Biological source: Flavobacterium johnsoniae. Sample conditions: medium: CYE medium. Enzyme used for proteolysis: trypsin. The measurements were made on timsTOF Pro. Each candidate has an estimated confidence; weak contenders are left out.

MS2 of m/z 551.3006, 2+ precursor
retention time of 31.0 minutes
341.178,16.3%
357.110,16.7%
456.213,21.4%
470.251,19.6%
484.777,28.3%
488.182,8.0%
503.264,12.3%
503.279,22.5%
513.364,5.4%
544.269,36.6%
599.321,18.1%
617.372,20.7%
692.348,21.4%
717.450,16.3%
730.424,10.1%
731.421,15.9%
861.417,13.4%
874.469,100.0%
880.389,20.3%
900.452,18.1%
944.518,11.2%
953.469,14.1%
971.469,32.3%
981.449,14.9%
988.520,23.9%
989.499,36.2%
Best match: INGSNILENK
Reliability: 0.90
Could also be: n/a
Modifications: none
Chemical formula: C46H80N14O17
Monoisotopic mass: 1100.5826 Da
Mass error: +3.7 ppm
Protein match: Uncharacterized protein (Fjoh_0402, A5FMY6)
Taxon: Flavobacterium johnsoniae
Precursor neutral mass: 1100.587 Da
Residues the ladder does not order: G3-S4, N5-I6, L7-K10
Fragment matches:
y4 503.279
b6 599.321
y6 730.424
y8 874.469
y9-NH3 971.469
y9 988.520